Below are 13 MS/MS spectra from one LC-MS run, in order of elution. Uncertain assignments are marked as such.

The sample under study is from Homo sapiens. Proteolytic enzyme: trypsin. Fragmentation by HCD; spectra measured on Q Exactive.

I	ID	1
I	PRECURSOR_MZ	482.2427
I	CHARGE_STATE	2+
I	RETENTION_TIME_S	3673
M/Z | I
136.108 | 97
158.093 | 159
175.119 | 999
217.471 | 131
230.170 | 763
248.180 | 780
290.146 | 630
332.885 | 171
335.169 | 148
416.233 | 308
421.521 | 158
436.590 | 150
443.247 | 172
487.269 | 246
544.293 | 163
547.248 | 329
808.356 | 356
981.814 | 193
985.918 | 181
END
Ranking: {"[+229.1629]-ADAGEDR as its M+1 isotope": 0.99}
Backbone bonds with an ion: 5 of 6
Order not shown by the fragments: A1-D2
Peak assignments:
mz,ion
175.119,y1
290.146,y2
547.248,y5
416.233,b2
487.269,b3
544.293,b4
158.093,y1-NH3
230.170,intact tag

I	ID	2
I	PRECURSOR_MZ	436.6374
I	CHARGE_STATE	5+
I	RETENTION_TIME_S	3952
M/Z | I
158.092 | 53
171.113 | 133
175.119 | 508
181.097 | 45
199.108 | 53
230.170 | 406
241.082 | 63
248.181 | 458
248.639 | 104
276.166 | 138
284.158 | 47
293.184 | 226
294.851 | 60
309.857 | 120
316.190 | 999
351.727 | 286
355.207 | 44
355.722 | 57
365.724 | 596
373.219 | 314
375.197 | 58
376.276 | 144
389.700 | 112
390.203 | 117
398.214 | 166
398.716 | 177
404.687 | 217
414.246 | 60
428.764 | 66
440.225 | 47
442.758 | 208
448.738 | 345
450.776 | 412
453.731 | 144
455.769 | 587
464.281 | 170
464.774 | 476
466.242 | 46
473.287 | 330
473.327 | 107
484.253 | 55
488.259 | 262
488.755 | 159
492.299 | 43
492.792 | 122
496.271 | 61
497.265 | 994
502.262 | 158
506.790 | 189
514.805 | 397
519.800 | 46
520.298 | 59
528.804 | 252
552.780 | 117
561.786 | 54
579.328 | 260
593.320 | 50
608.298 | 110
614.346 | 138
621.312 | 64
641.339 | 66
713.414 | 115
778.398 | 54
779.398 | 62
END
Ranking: {"[+229.1629]-STGRVPTQEPTHREPTR as its M+1 isotope": 0.99}
Backbone bonds with an ion: 12 of 16
Order not shown by the fragments: S1-R4, H12-R13
Peak assignments:
mz,ion
175.119,y1
276.166,y2
373.219,y3
502.262,y4
398.214,y6^2
448.738,y7^2
497.265,y8^2
561.786,y9^2
316.190,b4^2
365.724,b5^2
414.246,b6^2
464.774,b7^2
528.804,b8^2
593.320,b9^2
158.092,y1-NH3
355.207,y3-H2O
484.253,y4-H2O
641.339,y5-NH3
778.398,y6-NH3
389.700,y6-NH3^2
440.225,y7-NH3^2
488.259,y8-H2O^2
488.755,y8-NH3^2
552.780,y9-H2O^2
614.346,b4-NH3
713.414,b5-NH3
455.769,b7-H2O^2
519.800,b8-H2O^2
171.113,int PT-CO
181.097,int PT-H2O
199.108,int PT
621.312,int PTHRE
230.170,intact tag
390.203,y6-NH3^2 isotope
398.716,y6^2 isotope
520.298,b8-H2O^2 isotope
779.398,y6-NH3 isotope

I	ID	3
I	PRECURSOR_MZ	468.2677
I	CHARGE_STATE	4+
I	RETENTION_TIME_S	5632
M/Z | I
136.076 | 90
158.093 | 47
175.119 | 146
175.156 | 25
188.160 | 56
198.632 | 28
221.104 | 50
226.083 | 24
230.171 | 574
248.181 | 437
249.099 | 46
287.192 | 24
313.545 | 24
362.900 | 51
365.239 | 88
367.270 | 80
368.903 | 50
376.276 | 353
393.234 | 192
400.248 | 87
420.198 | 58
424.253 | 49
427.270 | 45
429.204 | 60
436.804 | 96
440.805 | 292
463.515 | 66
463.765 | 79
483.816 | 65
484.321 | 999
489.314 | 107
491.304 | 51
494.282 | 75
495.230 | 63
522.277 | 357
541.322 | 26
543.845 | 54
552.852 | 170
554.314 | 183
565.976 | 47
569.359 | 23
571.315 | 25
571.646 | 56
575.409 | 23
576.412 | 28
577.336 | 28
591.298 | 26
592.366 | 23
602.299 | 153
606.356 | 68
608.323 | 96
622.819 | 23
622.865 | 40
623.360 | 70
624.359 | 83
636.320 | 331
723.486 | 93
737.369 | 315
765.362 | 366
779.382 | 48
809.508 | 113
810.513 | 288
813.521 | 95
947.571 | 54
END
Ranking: {"[+229.1629]-YENEHSFK[+229.1629]K[+229.1629] as its M+1 isotope": 0.99}
Backbone bonds with an ion: 8 of 8
Order not shown by the fragments: none
Peak assignments:
mz,ion
376.276,y1
367.270,y2^2
440.805,y3^2
484.321,y4^2
552.852,y5^2
368.903,y5^3
393.234,b1
522.277,b2
636.320,b3
765.362,b4
495.230,b6^2
543.845,y5-H2O^2
365.239,a1
494.282,a2
608.323,a3
737.369,a4
463.515,precursor-H2O^4
463.765,precursor-NH3^4
592.366,int SFK[+229.1629]
136.076,imm. Y
230.171,intact tag

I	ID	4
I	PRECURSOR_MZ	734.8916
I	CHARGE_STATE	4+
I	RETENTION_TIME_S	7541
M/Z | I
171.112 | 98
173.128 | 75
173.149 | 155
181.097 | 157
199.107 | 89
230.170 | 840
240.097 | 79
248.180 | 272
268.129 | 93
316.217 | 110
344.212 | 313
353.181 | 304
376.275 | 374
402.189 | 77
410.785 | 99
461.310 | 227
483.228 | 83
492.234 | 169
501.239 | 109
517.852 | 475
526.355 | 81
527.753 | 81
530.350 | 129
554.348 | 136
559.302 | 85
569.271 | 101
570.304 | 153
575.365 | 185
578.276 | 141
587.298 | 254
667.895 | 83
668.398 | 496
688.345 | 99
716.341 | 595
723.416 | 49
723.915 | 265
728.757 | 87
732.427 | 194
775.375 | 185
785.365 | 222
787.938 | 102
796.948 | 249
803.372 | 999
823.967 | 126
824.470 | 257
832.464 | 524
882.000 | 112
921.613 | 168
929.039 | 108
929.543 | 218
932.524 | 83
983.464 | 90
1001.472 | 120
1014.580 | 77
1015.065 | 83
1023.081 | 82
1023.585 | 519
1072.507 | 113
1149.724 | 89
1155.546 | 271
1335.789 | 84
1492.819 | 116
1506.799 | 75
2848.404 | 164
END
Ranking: {"[+229.1629]-NNEESPTATVAEQGEDITSK[+229.1629]K[+229.1629] as its M+1 isotope": 0.99}
Backbone bonds with an ion: 16 of 20
Order not shown by the fragments: N2-E3, P6-T7, G14-E15, S19-K20
Peak assignments:
mz,ion
376.275,y1
410.785,y3^2
921.613,y4
461.310,y4^2
517.852,y5^2
1149.724,y6
575.365,y6^2
1335.789,y8
668.398,y8^2
732.427,y9^2
796.948,y10^2
832.464,y11^2
882.000,y12^2
932.524,y13^2
344.212,b1
587.298,b3
716.341,b4
803.372,b5
1001.472,b7
1072.507,b8
723.416,y9-H2O^2
723.915,y9-NH3^2
787.938,y10-H2O^2
785.365,b5-H2O
983.464,b7-H2O
1155.546,b9-H2O
316.217,a1
559.302,a3
688.345,a4
775.375,a5
171.112,int VA
181.097,int PT-H2O
199.107,int PT
230.170,intact tag

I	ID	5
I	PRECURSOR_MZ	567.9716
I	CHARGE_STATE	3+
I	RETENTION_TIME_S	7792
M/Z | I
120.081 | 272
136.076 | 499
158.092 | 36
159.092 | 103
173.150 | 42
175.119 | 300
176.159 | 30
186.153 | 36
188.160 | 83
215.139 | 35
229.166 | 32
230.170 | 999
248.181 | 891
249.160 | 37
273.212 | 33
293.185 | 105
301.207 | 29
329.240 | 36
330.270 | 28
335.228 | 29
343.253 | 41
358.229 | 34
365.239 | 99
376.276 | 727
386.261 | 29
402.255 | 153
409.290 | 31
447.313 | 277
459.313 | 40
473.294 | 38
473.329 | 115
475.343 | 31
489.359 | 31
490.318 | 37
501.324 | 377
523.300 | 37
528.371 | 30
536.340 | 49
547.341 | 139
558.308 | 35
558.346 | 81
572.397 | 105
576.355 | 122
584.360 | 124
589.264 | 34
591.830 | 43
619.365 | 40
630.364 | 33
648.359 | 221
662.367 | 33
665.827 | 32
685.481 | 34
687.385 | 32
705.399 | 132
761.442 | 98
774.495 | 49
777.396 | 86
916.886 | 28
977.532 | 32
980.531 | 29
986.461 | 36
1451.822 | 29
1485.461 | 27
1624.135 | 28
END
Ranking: {"[+229.1629]-ATVM[+15.9949]LYDDGNK[+229.1629] as its M+1 isotope": 0.99}
Backbone bonds with an ion: 10 of 10
Order not shown by the fragments: none
Peak assignments:
mz,ion
376.276,y1
490.318,y2
547.341,y3
662.367,y4
777.396,y5
301.207,b1
402.255,b2
501.324,b3
648.359,b4
761.442,b5
473.294,y2-NH3
584.360,b4-CH4SO
273.212,a1
473.329,a3
136.076,imm. Y
230.170,intact tag

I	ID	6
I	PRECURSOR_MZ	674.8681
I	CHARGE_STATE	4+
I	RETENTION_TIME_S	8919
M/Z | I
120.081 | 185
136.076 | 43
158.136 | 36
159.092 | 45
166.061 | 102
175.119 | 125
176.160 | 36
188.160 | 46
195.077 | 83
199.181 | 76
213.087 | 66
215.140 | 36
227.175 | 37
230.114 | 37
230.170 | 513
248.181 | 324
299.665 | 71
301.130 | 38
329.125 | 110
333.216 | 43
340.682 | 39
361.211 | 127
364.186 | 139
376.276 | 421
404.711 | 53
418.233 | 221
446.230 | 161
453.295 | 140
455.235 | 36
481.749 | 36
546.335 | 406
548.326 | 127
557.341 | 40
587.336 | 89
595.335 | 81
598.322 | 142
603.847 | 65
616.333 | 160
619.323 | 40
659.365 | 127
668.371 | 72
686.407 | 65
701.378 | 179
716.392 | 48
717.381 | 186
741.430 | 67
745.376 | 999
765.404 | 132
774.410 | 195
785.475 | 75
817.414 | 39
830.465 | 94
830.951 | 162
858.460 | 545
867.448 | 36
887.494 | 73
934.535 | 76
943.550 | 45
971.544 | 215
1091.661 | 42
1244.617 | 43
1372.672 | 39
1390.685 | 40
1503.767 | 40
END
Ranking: {"[+229.1629]-MGPTELLIEM[+15.9949]EDWK[+229.1629]GDK[+229.1629] as its M+1 isotope": 0.90}
Backbone bonds with an ion: 12 of 16
Order not shown by the fragments: P3-T4, I8-M10, G15-D16
Peak assignments:
mz,ion
376.276,y1
548.326,y3
453.295,y4^2
1091.661,y5
546.335,y5^2
603.847,y6^2
668.371,y7^2
361.211,b1
418.233,b2
616.333,b4
745.376,b5
858.460,b6
971.544,b7
595.335,y6-NH3^2
659.365,y7-H2O^2
598.322,b4-H2O
333.216,a1
717.381,a5
830.465,a6
943.550,a7
199.181,int LL-CO
227.175,int LL
716.392,int DWK[+229.1629]G
159.092,imm. W
230.170,intact tag

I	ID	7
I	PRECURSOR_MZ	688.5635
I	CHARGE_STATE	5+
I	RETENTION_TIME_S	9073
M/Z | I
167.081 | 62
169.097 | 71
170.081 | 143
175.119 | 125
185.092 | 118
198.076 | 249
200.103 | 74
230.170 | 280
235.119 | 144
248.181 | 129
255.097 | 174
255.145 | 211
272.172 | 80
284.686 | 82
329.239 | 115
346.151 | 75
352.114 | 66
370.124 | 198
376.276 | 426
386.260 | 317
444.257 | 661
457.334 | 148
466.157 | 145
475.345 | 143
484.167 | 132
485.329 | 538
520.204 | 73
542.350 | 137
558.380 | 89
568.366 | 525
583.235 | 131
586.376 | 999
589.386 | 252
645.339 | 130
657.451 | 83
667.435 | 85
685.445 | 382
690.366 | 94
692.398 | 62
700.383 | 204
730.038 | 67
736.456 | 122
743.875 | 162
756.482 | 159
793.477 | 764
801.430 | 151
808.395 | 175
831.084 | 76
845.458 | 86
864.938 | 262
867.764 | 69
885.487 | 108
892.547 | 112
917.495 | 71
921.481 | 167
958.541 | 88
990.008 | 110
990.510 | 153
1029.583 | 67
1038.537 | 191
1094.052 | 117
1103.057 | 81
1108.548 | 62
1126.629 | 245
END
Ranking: {"[+229.1629]-VGVTVAQTTM[+15.9949]EPHLLEAC[+57.0215]VRDVLNDTAPR as its M+1 isotope": 0.98}
Backbone bonds with an ion: 17 of 28
Order not shown by the fragments: Q7-M10, A17-D21, V22-D25, T26-A27
Peak assignments:
mz,ion
175.119,y1
272.172,y2
444.257,y4
885.487,y8
743.875,y13^2
808.395,y14^2
864.938,y15^2
921.481,y16^2
990.008,y17^2
1038.537,y18^2
1103.057,y19^2
329.239,b1
386.260,b2
485.329,b3
586.376,b4
685.445,b5
756.482,b6
255.145,y2-NH3
1094.052,y19-H2O^2
568.366,b4-H2O
667.435,b5-H2O
457.334,a3
558.380,a4
657.451,a5
169.097,int AP
200.103,int AQ
235.119,int PH
230.170,intact tag
990.510,y17^2 isotope

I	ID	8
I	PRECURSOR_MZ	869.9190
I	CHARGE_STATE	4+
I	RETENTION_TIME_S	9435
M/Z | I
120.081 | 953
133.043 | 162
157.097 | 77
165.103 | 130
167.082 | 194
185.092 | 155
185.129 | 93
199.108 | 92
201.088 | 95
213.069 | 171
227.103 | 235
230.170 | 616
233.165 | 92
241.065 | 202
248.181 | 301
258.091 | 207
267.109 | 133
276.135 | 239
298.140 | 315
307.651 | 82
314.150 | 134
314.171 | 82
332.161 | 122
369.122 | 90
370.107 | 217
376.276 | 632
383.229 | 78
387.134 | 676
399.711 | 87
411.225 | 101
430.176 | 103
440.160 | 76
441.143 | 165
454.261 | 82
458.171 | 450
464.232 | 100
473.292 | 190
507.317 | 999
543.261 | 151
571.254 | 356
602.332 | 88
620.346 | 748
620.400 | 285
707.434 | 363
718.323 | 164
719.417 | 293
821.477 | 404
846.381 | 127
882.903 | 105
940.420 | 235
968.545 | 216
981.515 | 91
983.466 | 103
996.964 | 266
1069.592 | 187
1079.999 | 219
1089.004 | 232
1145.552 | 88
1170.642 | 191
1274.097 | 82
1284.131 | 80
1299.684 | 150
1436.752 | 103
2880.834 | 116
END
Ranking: {"[+229.1629]-SHC[+57.0215]IAEVENDEMPADLP[+15.9949]SLAADFVES[+27.9949]K[+229.1629]": 0.25, "[+229.1629]-SHC[+57.0215]IAEVENDEM[+15.9949]PADLPSLAADFVES[+27.9949]K[+229.1629]": 0.10, "another sequence or form": 0.65}
Peak assignments (first sequence):
mz,ion
376.276,y1
620.346,y3
719.417,y4
981.515,y6
1436.752,y11
454.261,b2
307.651,b3^2
399.711,b5^2
464.232,b6^2
473.292,y2-H2O
602.332,y3-H2O
314.171,int IAE
120.081,imm. F
133.043,imm. C(cam)
230.170,intact tag

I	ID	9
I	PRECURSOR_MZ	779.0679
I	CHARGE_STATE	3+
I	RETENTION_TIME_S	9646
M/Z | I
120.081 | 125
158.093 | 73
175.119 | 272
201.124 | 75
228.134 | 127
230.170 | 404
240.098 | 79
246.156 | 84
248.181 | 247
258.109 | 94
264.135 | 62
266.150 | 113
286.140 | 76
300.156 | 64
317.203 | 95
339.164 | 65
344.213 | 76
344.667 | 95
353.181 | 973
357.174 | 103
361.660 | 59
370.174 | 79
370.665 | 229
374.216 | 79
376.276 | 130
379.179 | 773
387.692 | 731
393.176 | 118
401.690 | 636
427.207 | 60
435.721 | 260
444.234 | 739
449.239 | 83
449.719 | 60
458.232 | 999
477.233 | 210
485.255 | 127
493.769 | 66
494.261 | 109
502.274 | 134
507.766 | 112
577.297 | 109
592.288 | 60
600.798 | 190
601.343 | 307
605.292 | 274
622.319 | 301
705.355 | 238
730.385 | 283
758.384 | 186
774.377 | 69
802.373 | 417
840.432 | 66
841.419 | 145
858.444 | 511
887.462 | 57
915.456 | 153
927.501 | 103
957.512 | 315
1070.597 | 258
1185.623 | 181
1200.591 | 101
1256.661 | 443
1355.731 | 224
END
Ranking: {"[+229.1629]-SC[+57.0215]QM[+15.9949]NLVADLVQEVQQAR as its M+1 isotope": 0.98}
Backbone bonds with an ion: 15 of 17
Order not shown by the fragments: M4-L6
Peak assignments:
mz,ion
175.119,y1
246.156,y2
374.216,y3
502.274,y4
601.343,y5
730.385,y6
858.444,y7
957.512,y8
1070.597,y9
1185.623,y10
1256.661,y11
1355.731,y12
317.203,b1
477.233,b2
605.292,b3
158.093,y1-NH3
840.432,y7-H2O
841.419,y7-NH3
802.373,b5-CH4SO
915.456,b6-CH4SO
1200.591,b9-CH4SO
449.239,a2
577.297,a3
286.140,int VAD
300.156,int ADL
339.164,int VQE-H2O
357.174,int VQE
230.170,intact tag

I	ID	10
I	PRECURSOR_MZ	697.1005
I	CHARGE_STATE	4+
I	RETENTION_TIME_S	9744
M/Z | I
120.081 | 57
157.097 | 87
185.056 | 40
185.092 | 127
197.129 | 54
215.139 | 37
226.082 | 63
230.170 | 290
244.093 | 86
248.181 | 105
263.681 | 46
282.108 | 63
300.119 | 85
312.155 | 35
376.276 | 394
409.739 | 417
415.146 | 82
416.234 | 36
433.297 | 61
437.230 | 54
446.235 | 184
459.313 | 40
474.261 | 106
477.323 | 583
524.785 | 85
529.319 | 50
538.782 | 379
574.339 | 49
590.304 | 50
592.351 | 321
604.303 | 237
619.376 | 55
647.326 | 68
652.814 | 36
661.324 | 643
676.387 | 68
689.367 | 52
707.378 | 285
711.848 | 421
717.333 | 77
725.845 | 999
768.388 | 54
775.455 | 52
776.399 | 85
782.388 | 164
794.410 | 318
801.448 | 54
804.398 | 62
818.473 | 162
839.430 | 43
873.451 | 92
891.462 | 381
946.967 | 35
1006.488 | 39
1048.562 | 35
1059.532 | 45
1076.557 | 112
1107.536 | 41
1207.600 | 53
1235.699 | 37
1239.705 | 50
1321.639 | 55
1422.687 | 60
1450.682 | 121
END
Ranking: {"[+229.1629]-RGLFDEEMNEILTDPSDDTK[+229.1629] as its M+2 isotope": 0.99}
Backbone bonds with an ion: 15 of 19
Order not shown by the fragments: R1-D5
Peak assignments:
mz,ion
376.276,y1
477.323,y2
592.351,y3
707.378,y4
794.410,y5
891.462,y6
446.235,y6^2
1006.488,y7
1107.536,y8
818.473,b5
409.739,b5^2
474.261,b6^2
1076.557,b7
538.782,b7^2
1207.600,b8
604.303,b8^2
1321.639,b9
661.324,b9^2
1450.682,b10
725.845,b10^2
782.388,b11^2
946.967,b14^2
459.313,y2-H2O
574.339,y3-H2O
689.367,y4-H2O
776.399,y5-H2O
873.451,y6-H2O
437.230,y6-H2O^2
801.448,b5-NH3
1059.532,b7-NH3
652.814,b9-NH3^2
717.333,b10-NH3^2
1048.562,a7
1422.687,a10
157.097,int PS-CO
185.092,int PS
197.129,int LT-H2O
215.139,int LT
226.082,int NE-H2O
244.093,int NE
282.108,int DPS-H2O
300.119,int DPS
415.146,int DPSD
120.081,imm. F
230.170,intact tag

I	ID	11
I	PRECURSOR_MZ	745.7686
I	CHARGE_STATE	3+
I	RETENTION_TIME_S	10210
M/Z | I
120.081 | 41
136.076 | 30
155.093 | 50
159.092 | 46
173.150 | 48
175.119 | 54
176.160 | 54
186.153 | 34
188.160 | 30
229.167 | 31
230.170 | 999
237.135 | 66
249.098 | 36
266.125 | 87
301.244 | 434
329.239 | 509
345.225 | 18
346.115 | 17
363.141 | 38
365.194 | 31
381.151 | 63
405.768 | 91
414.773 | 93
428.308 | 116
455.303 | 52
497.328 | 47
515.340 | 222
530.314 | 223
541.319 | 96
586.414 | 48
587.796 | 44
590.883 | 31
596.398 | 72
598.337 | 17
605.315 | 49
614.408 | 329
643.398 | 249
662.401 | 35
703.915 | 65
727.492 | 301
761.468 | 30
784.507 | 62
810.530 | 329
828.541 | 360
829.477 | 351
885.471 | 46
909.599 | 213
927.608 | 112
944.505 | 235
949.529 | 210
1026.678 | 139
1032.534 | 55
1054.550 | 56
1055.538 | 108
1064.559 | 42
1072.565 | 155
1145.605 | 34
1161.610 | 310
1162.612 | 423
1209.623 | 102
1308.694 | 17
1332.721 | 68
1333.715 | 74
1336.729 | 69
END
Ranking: {"[+229.1629]-VVSVLTVVHQDWLN[-17.0265]GK[+229.1629]": 0.75, "another sequence or form": 0.25}
Peak assignments:
mz,ion
530.314,y3
643.398,y4
829.477,y5
944.505,y6
1072.565,y7
1209.623,y8
605.315,y8^2
1308.694,y9
329.239,b1
428.308,b2
515.340,b3
614.408,b4
727.492,b5
828.541,b6
927.608,b7
1026.678,b8
703.915,b11^2
1054.550,y7-H2O
1055.538,y7-NH3
497.328,b3-H2O
596.398,b4-H2O
810.530,b6-H2O
909.599,b7-H2O
301.244,a1
586.414,a4
237.135,int VH
266.125,int HQ
365.194,int VHQ
381.151,int HQD
159.092,imm. W
230.170,intact tag

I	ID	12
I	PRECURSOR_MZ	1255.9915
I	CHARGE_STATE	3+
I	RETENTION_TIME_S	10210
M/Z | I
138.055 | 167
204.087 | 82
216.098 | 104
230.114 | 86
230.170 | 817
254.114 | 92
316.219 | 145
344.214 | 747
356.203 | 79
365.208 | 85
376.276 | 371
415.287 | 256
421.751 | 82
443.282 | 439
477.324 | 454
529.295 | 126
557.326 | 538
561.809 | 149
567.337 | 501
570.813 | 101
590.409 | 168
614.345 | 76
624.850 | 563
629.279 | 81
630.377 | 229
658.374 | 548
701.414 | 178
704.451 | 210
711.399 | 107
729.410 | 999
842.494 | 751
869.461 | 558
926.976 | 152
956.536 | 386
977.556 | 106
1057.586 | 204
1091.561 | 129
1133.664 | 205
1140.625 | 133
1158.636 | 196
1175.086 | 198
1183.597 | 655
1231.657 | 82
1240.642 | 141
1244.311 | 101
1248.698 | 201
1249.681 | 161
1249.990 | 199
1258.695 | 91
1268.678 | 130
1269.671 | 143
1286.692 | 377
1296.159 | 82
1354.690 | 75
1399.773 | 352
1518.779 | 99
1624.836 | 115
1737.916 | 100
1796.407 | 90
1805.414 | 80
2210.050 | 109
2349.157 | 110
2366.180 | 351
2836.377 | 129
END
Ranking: {"[+229.1629]-NVNTALNTTQIPSSIEDIFNDDRC[+57.0215]INITK[+229.1629] as its M+1 isotope": 0.99}
Backbone bonds with an ion: 21 of 28
Order not shown by the fragments: P12-S13, S14-E16, F19-D21, R23-I25
Peak assignments:
mz,ion
376.276,y1
477.324,y2
590.409,y3
704.451,y4
1133.664,y7
567.337,y7^2
1248.698,y8
624.850,y8^2
1624.836,y11
1737.916,y12
869.461,y12^2
926.976,y13^2
1091.561,y16^2
2366.180,y18
1183.597,y18^2
1354.690,y21^2
1518.779,y24^2
344.214,b1
443.282,b2
557.326,b3
658.374,b4
729.410,b5
842.494,b6
956.536,b7
1057.586,b8
1158.636,b9
1286.692,b10
1399.773,b11
1231.657,y8-NH3
2349.157,y18-NH3
1175.086,y18-NH3^2
711.399,b5-H2O
1140.625,b9-H2O
1268.678,b10-H2O
1269.671,b10-NH3
316.219,a1
415.287,a2
630.377,a4
701.414,a5
1258.695,a10
1249.990,precursor-NH3^3
216.098,int NT
230.114,int TQ
629.279,int PSSIED
230.170,intact tag

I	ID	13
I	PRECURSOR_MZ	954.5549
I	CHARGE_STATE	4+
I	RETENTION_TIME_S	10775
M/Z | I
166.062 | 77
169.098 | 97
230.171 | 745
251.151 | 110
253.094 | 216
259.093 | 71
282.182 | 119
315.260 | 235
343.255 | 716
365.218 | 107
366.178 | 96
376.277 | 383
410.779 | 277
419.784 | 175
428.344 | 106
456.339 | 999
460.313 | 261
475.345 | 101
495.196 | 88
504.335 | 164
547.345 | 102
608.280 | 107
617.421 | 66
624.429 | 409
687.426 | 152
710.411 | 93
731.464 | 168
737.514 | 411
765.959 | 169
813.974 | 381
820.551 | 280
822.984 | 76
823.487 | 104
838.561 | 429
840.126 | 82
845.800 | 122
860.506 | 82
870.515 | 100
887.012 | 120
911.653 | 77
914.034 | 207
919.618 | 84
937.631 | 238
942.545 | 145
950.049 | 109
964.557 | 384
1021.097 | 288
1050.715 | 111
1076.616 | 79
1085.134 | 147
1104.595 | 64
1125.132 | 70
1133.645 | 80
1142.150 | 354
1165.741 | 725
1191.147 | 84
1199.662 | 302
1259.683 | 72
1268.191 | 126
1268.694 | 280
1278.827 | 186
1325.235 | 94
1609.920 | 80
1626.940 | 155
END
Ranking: {"[+229.1629]-LLPALTVLDIHDNQLTSLPSAIRELENLQK[+229.1629] as its M+2 isotope": 0.99}
Backbone bonds with an ion: 22 of 29
Order not shown by the fragments: P3-A4, P19-L25
Peak assignments:
mz,ion
376.277,y1
504.335,y2
617.421,y3
731.464,y4
860.506,y5
1626.940,y12
813.974,y12^2
870.515,y13^2
914.034,y14^2
964.557,y15^2
1021.097,y16^2
1085.134,y17^2
1142.150,y18^2
1199.662,y19^2
1268.191,y20^2
845.800,y20^3
343.255,b1
456.339,b2
624.429,b4
737.514,b5
838.561,b6
937.631,b7
1050.715,b8
1165.741,b9
1278.827,b10
765.959,b12^2
822.984,b13^2
887.012,b14^2
1609.920,y12-NH3
1076.616,y17-NH3^2
1191.147,y19-NH3^2
1259.683,y20-NH3^2
820.551,b6-H2O
919.618,b7-H2O
315.260,a1
428.344,a2
169.098,int PA
251.151,int IH
253.094,int HD
282.182,int LPA
366.178,int DIH
495.196,int HDNQ
230.171,intact tag
823.487,b13^2 isotope
1268.694,y20^2 isotope